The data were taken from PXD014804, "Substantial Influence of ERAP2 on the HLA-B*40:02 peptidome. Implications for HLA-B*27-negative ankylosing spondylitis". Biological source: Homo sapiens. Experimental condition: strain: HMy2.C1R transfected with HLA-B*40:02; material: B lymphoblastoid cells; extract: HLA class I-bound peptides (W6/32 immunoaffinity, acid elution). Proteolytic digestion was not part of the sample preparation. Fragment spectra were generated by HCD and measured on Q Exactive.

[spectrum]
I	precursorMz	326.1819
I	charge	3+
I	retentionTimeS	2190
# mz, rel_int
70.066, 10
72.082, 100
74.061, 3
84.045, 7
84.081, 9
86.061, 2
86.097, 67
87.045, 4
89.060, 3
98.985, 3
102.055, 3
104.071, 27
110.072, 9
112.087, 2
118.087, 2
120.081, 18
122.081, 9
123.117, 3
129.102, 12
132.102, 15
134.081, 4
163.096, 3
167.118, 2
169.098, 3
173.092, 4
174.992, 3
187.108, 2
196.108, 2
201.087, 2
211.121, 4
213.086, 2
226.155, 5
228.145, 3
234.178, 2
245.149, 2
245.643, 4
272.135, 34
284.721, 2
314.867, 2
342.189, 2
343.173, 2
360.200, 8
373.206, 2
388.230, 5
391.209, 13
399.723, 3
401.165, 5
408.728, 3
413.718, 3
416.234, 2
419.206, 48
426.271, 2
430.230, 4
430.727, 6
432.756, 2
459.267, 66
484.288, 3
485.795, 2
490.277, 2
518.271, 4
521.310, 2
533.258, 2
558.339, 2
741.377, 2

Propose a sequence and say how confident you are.
  RDFVARNV (confidence 99%)

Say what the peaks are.
y1 at 118.087 | y3 at 388.230 | y4 at 459.267 | y5 at 558.339 | b2 at 272.135 | b3 at 419.206 | b4 at 518.271 | b6^2 at 373.206 | b7^2 at 430.230 | a3 at 391.209 | a4 at 490.277 | int(AR) at 228.145 | int(ARN) at 342.189 | immonium V at 72.082 | immonium R-NH3 at 112.087 | immonium F at 120.081

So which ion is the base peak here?
Ion: immonium V. m/z: 72.082. Corresponds to the immonium ion of valine.